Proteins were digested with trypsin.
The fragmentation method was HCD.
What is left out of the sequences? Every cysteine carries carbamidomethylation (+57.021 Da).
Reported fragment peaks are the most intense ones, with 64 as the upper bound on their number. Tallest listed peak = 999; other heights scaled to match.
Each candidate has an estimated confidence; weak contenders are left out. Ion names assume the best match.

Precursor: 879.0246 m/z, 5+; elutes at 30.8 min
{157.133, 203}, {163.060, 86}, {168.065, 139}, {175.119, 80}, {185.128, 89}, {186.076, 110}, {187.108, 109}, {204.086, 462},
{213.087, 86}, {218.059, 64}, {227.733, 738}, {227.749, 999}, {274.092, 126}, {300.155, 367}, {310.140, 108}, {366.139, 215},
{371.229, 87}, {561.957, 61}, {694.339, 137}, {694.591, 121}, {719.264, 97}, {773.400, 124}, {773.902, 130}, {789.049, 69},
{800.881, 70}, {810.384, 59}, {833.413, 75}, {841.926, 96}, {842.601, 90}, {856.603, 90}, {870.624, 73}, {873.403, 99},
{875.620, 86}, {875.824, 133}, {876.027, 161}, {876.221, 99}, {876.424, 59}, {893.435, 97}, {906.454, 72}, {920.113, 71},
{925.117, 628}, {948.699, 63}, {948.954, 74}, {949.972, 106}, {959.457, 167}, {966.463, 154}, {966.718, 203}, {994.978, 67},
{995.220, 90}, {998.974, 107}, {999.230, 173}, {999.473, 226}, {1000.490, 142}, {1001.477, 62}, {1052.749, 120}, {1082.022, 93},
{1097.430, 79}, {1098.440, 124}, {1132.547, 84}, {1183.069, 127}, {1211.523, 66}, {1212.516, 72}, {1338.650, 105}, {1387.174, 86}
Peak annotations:
y25^3+	925.117
b3	300.155
a2	157.133
parent-17^5+ 2nd isotope	876.027
y18^2+	1000.490
parent-17^5+ isotope	875.824
y14^2+ isotope	773.902
y21^2+	1183.069
y14^2+	773.400
internal PPD	310.140
y17^2+	949.972
y24^2+	1338.650
parent-17^5+ 3rd isotope	876.221
y15^2+	841.926
y19^2+	1082.022
b2	185.128
parent-17^5+	875.620
y25^2+	1387.174
y20^2+	1132.547
y1	175.119
y8	833.413
y16^2+	906.454
b15-18^2+	800.881
y21^3+	789.049
Potential peptides:
* LADVMAQTHIENHSAPPDVTTYTSEHSIQVERPQGSTTSR (probable)
Modifications: none | Elemental formula: C184H292N56O67S | Monoisotopic mass: 4390.0884 Da | Explained intensity: 35% | Neutral mass: 4390.087 Da | Stretches of unproven order: L1-A2, V4-A15, P17-V19, S27-R32, P33-S39